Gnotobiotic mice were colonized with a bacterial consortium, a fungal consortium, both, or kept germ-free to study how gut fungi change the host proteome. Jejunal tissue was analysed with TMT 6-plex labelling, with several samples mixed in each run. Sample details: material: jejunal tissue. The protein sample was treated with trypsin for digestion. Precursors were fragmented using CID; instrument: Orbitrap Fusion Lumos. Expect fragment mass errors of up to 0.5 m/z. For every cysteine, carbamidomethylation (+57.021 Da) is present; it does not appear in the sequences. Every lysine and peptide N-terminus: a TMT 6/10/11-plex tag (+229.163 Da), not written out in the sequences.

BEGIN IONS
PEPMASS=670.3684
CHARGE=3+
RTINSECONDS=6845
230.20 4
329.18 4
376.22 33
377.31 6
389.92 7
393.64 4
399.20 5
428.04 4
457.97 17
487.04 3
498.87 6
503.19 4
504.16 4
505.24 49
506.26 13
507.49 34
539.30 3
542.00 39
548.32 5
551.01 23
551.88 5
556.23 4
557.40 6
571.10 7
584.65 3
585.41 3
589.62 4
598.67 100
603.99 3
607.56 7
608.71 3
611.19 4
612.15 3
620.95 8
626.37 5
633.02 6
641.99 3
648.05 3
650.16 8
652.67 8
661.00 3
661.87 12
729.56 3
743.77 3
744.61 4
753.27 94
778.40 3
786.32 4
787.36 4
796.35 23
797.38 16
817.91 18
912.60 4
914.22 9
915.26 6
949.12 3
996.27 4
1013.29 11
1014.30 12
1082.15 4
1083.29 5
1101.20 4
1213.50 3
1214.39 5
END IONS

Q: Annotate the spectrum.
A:
753.27 → b10++
505.24 → y2
542.00 → b7-H2O++
507.49 → b6++
376.22 → y1
796.35 → y4
551.01 → b7++
817.91 → b11++
457.97 → b5++
506.26 → y2 iso1
1013.29 → b6
914.22 → b5
915.26 → b5 iso1
377.31 → y1 iso1
548.32 → y7++
786.32 → b4
503.19 → b2
778.40 → y4-H2O
1213.50 → b8

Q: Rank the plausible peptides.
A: SWPWQVSLQYEK
Estimated probability: 0.99

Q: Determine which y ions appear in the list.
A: y1, y2, y4 and y7.

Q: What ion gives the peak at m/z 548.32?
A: mz=548.32; ion=y7++; description=the last 7 residues (VSLQYEK), charge 2+